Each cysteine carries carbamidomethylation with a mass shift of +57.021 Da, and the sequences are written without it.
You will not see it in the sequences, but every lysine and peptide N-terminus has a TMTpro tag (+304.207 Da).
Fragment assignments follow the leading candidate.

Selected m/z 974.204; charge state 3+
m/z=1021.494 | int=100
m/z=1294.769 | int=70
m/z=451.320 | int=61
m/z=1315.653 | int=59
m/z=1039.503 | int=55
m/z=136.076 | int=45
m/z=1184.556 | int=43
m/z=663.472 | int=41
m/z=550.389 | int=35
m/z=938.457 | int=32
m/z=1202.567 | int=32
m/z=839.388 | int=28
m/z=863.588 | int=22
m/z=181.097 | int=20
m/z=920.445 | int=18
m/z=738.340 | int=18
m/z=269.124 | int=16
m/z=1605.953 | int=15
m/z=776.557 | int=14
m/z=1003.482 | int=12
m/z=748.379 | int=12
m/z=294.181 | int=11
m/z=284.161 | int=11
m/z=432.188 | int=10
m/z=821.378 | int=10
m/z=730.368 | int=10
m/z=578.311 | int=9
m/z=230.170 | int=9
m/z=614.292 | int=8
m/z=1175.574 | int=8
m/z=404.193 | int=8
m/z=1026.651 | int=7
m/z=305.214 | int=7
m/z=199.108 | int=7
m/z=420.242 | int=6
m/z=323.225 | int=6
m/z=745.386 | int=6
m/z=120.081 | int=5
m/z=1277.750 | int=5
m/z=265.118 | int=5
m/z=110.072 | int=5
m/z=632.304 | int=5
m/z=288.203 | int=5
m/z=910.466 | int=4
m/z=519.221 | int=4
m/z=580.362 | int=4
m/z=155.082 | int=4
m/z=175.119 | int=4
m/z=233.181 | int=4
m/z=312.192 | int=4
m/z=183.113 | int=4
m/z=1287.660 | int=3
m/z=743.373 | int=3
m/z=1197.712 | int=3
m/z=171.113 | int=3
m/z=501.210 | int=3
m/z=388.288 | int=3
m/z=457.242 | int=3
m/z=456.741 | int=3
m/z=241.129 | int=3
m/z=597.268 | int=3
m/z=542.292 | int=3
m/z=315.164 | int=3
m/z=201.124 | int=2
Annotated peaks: 451.320 is y1, 550.389 is y2, 663.472 is y3, 776.557 is y4, 863.588 is y5, 1026.651 is y6, 1197.712 is y8, 1294.769 is y9, 1605.953 is y12, 420.242 is b1, 578.311 is b3, 738.340 is b4, 839.388 is b5, 938.457 is b6, 1039.503 is b7, 1202.567 is b8, 1315.653 is b9, 1277.750 is y9-NH3, 821.378 is b5-H2O, 920.445 is b6-H2O, 1021.494 is b7-H2O, 1184.556 is b8-H2O, 910.466 is a6, 1287.660 is a9, 155.082 is PG internal, 171.113 is PT-CO internal, 181.097 is PT-H2O internal, 183.113 is TV-H2O internal, 199.108 is PT internal, 201.124 is TV internal, 265.118 is TY internal, 269.124 is PGN internal, 294.181 is LPT-H2O internal, 312.192 is LPT internal, 432.188 is PGNY internal, 519.221 is PGNYS internal, 632.304 is PGNYSI internal, 136.076 is imm Y, 305.214 is tag ion
Assignment: DGTCTVTYLPTLPGNYSILVK
Assignment confidence: 99%
Elemental formula: C120[13C]14H216N26[15N]4O39S
Monoisotopic mass: 2919.5913 Da
Explained intensity: 86%
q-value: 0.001
Protein: Filamin-B isoform X1 (FLNB, A0A9F2NB81)
Species: Python bivittatus
Measured neutral mass: 2919.590 Da

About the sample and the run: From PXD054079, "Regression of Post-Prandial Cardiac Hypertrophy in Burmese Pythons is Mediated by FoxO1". Sample from Python bivittatus. Sample details: material: heart ventricle tissue; mixed: pooled feeding timepoints (TMT multiplex). Protease for the digest: trypsin. Spectra were acquired on Q Exactive HF-X. Processing: isotope clusters collapsed and converted to charge 1; other peaks left as measured.